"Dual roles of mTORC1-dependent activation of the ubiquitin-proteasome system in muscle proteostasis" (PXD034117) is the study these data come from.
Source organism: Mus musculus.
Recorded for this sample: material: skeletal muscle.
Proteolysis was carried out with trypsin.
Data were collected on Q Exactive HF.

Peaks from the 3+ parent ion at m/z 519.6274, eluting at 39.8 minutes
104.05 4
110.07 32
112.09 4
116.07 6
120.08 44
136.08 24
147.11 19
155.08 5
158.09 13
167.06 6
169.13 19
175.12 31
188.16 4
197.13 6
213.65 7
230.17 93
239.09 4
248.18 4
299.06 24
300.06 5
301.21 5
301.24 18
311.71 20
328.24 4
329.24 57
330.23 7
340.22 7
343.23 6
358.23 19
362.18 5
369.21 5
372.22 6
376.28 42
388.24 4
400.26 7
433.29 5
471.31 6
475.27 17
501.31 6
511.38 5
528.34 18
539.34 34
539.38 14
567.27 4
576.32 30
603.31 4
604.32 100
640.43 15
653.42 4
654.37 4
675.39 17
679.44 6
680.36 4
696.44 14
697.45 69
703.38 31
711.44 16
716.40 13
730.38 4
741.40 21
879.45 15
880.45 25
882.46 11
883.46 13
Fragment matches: 376.28 = y1 +K[TMT6plex] | 539.34 = y2 +Y | 654.37 = y3 +D | 741.40 = y4 +S | 301.21 = b1 +[TMT6plex]-A | 388.24 = b2 +S | 475.27 = b3 +S | 604.32 = b4 +E | 703.38 = b5 +V | 576.32 = a4 | 675.39 = a5 | 136.08 = imm Y | 230.17 = tag ion
Possible sequences:
1. [TMT6plex]-ASSEVISDYK[TMT6plex] - 99%
Modified residues: a TMT 6/10/11-plex tag on the N-terminus and a TMT 6/10/11-plex tag on K10
Calculated mass: 1555.8499 Da
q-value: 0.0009
Taxon: Mus musculus
Order not fixed by the main ion series: none